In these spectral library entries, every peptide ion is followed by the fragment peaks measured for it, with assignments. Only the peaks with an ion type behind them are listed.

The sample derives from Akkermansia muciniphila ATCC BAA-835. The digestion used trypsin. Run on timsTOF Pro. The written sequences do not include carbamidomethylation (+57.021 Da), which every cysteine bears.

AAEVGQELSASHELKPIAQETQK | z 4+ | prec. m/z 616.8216
[
272.124 22 [b3]
285.155 8 [int VGQ]
315.130 10 [int GQE]
371.195 6 [b4]
457.748 15 [y8(2+)]
633.317 6 [y5]
704.353 18 [y6]
817.438 7 [y7]
914.493 30 [y8]
1421.773 9 [y12]
1508.800 12 [y13]
1579.843 10 [y14]
1666.869 72 [y15]
1779.956 55 [y16]
1890.978 13 [y17-18]
1908.998 66 [y17]
2019.036 36 [y18-18]
2077.057 32 [y19-17]
2094.079 100 [y19]
2193.145 49 [y20]
2322.193 29 [y21]
]
Confidence in the match: 99%

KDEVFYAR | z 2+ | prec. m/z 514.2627
[
226.119 1 [b2-18]
244.126 2 [b2]
344.145 2 [int DEV]
355.157 1 [b3-18]
356.145 2 [b3-17]
373.171 3 [b3]
392.189 1 [y3-17]
409.219 5 [y3]
444.244 4 [a4]
472.239 3 [b4]
505.259 2 [prec-18(2+)]
539.258 3 [y4-17]
556.286 25 [y4]
591.314 1 [a5]
602.285 2 [b5-17]
619.304 2 [b5]
655.353 16 [y5]
766.384 2 [y6-18]
782.369 2 [b6]
784.396 27 [y6]
899.421 38 [y7]
1027.518 100 [prec]
]
Confidence in the match: 99%

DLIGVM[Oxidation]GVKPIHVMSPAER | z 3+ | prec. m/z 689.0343
[
201.122 1 [a2]
229.115 1 [b2]
342.199 1 [b3]
399.225 2 [b4]
498.287 3 [b5]
559.281 3 [y5]
632.844 1 [y11(2+)]
784.397 3 [y14(2+)]
789.379 1 [y7]
797.443 2 [b15(2+)]
862.447 7 [y16(2+)]
926.450 2 [y8]
1276.701 5 [b12]
1420.773 11 [y13]
1567.803 12 [y14]
1659.895 3 [y16-64]
1666.879 2 [y15]
1723.894 25 [y16]
1836.974 13 [y17]
2065.086 100 [prec]
]
Confidence in the match: 99%

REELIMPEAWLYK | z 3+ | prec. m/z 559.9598
[
415.194 15 [b3]
423.257 5 [y3]
453.737 18 [y7(2+)]
484.216 4 [int PEAW]
500.280 5 [a4]
510.260 2 [b4-18]
511.249 3 [b4-17]
519.256 4 [y8(2+)]
528.277 43 [b4]
597.301 3 [int PEAWL]
613.369 19 [a5]
623.331 4 [y10-18(2+)]
641.358 100 [b5]
680.369 14 [y5]
744.408 7 [a6]
760.362 7 [int PEAWLY]
772.402 34 [b6]
809.419 8 [y6]
906.469 82 [y7]
1037.514 4 [y8]
]
Confidence in the match: 99%

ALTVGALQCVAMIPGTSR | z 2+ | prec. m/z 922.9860
[
262.152 4 [y2]
385.240 5 [b4]
442.265 12 [b5]
495.295 9 [b6-18]
499.256 3 [y5-18]
513.297 5 [b6]
517.269 100 [y5]
608.376 5 [b7-18]
626.382 9 [b7]
630.351 19 [y6]
761.400 3 [y7]
832.429 27 [y8]
914.469 14 [b9]
1310.689 5 [b13-18]
1844.956 45 [prec]
]
Confidence in the match: 99%